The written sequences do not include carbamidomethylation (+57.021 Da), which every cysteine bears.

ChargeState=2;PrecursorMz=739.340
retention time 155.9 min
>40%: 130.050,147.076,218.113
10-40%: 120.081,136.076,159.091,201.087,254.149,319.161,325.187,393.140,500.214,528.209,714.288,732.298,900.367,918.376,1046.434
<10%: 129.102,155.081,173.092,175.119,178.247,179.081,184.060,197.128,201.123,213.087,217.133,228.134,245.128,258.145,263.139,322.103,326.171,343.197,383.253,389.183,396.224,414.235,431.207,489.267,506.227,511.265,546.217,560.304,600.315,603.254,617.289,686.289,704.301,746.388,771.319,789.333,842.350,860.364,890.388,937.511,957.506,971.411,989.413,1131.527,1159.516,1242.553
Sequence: EDGPFWWAGLTAQ (prob. 99%)
Calculated mass: 1476.6674 Da | Matched intensity: 66% | Bonds covered: 8 of 12 | Source protein: C3 and PZP-like alpha-2-macroglobulin domain-containing protein 8 (CPAMD8, Q8IZJ3) | Position in protein: 655-667 | Observed mass: 1476.665 Da | Peptide ends: one end was not made by the enzyme | Order not fixed by the main ion series: E1-F5
Explained peaks: 120.081 imm. F, 130.050 y1-NH3, 147.076 y1, 155.081 int GP, 159.091 imm. W, 173.092 int TA, 201.087 y2-NH3, 217.133 int PF-CO, 218.113 y2, 245.128 int PF, 319.161 y3, 343.197 int AGLT, 414.235 y4-H2O, 431.207 int PFW, 489.267 y5, 528.209 b5-H2O, 546.217 b5, 560.304 y6, 617.289 int PFWW, 704.301 a6, 714.288 b6-H2O, 732.298 b6, 746.388 y7, 890.388 a7, 900.367 b7-H2O, 918.376 b7, 971.411 b8-H2O, 989.413 b8, 1046.434 b9, 1131.527 a10, 1159.516 b10, 1242.553 b11-H2O

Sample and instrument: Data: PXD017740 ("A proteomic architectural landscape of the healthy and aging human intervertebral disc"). The sample under study is from Homo sapiens. Conditions of this sample: material: intervertebral disc; extract: 4M guanidine hydrochloride extract, tryptic peptides; fraction: high pH reversed-phase fraction 2. Protease for the digest: trypsin. Recorded with HCD fragmentation (instrument: Orbitrap Fusion Lumos).